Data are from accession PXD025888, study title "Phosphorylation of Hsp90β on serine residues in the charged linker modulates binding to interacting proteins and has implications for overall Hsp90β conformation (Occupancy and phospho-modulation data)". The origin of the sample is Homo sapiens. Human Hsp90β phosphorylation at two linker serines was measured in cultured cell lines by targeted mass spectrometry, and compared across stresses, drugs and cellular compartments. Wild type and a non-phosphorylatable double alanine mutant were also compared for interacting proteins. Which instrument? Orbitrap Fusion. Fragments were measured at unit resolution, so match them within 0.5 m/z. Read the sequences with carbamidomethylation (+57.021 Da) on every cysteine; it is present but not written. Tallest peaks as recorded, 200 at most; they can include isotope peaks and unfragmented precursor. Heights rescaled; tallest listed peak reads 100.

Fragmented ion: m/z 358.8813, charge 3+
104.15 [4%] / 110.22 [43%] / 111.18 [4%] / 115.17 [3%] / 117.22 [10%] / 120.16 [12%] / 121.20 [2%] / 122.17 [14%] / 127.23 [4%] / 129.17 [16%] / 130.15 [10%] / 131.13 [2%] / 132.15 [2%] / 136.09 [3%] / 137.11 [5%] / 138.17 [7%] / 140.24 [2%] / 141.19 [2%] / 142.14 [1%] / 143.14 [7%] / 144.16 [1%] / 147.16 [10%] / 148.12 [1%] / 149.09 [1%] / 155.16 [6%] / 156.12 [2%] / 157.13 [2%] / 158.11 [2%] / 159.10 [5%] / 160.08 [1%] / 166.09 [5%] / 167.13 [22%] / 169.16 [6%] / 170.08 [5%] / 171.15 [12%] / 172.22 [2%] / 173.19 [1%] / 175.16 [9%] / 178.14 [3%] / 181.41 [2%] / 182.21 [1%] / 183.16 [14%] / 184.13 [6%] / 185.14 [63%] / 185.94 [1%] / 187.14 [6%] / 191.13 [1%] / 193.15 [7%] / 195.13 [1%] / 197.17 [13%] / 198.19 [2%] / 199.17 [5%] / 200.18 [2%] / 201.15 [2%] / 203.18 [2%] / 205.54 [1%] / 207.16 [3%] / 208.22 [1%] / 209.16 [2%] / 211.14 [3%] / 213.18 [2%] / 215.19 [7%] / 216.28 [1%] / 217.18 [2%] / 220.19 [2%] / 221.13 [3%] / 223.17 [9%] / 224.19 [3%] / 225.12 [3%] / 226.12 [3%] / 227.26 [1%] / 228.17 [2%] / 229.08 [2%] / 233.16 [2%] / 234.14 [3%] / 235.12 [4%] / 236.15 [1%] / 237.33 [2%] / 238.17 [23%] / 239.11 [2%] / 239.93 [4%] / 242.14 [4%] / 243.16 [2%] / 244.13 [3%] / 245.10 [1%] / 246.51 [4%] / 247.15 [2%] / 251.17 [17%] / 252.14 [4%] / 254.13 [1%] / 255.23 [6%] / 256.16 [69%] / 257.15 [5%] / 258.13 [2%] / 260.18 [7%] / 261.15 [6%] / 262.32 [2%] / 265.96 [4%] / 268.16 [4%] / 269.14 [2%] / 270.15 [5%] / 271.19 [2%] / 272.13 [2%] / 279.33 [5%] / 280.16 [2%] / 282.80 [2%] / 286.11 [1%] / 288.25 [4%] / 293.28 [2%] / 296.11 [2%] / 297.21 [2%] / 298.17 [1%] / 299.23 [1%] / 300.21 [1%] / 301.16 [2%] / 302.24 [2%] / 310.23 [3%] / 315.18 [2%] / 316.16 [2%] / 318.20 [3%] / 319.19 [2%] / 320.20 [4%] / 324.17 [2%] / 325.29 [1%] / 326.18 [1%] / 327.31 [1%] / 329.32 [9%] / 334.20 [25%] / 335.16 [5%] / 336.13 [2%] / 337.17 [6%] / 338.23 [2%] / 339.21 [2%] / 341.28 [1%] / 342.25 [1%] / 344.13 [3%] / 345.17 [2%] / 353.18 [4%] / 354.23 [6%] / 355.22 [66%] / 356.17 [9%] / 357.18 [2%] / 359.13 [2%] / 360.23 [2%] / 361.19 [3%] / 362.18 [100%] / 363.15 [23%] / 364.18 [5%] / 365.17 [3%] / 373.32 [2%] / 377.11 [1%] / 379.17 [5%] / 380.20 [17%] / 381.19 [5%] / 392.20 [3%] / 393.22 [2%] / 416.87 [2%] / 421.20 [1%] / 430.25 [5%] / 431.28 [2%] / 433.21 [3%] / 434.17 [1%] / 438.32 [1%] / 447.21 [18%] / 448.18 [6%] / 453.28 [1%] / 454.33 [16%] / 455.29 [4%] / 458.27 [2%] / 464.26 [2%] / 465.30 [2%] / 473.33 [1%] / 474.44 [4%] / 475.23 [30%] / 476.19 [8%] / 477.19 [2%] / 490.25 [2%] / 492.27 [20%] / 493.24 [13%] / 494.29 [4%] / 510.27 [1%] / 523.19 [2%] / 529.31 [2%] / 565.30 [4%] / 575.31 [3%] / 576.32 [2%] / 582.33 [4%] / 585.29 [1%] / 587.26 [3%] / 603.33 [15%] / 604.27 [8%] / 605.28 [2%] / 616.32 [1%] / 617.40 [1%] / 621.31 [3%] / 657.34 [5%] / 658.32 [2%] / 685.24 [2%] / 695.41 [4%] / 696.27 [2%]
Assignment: ELHLQVVAR(+10.01)
Estimated confidence: confident, 99%
Modifications: a heavy SILAC label on R9 | Elemental formula: C41[13C]6H81N11[15N]4O13 | Calculated monoisotopic mass: 1073.6221 Da | Error: -0.0 ppm | Bond coverage: 6 of 8 | Taxon: Homo sapiens | Observed mass: 1073.622 Da | Residues whose order the peaks leave open: E1-H3
Peak assignments: b3-18 362.18, y2 256.16, y3 355.22, y1 185.14, immonium H 110.22, b4-18 475.23, y2-18 or b4-18(2+) 238.17, b3-18 M+1 363.15, y1-18 167.13, b3 380.20, y4 454.33, b5-18 603.33, y3 M+1 356.17, b4-18 M+1 476.19, b5-18 M+1 604.27, b3 M+1 381.19, y6 695.41, y5 582.33, y4 M+1 455.29, b5 621.31, y6 M+1 696.27